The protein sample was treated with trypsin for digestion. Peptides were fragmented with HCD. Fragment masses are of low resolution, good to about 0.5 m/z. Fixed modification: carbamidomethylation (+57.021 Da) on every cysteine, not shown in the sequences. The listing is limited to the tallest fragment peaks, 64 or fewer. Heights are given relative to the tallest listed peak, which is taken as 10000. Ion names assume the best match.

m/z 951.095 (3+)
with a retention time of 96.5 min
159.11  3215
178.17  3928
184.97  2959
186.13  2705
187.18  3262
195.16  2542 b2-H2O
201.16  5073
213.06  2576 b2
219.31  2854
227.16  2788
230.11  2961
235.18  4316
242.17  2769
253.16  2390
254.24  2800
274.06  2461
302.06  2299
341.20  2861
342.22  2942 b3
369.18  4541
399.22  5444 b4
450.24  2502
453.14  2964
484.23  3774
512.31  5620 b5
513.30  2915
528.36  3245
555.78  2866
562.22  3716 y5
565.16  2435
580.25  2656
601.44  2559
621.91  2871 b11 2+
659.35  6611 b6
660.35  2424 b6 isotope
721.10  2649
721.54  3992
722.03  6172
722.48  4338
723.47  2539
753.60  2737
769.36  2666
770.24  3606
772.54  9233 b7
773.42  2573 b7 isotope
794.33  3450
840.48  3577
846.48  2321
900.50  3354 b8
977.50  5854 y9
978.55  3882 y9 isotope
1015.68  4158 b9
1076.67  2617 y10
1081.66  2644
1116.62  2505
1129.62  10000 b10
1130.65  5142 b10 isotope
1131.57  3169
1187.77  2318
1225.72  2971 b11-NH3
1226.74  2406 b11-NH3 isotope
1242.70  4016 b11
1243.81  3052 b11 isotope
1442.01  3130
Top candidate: DPEGLFLQDNIVAEFSVDENGHM(+15.99)SAT (0.98)
Chemical formula: C122H183N31O46S
Theoretical neutral mass: 2850.2654 Da
Share of listed intensity explained: 42%
Bonds covered: 13 of 25
Peptide ends: one end was not made by the enzyme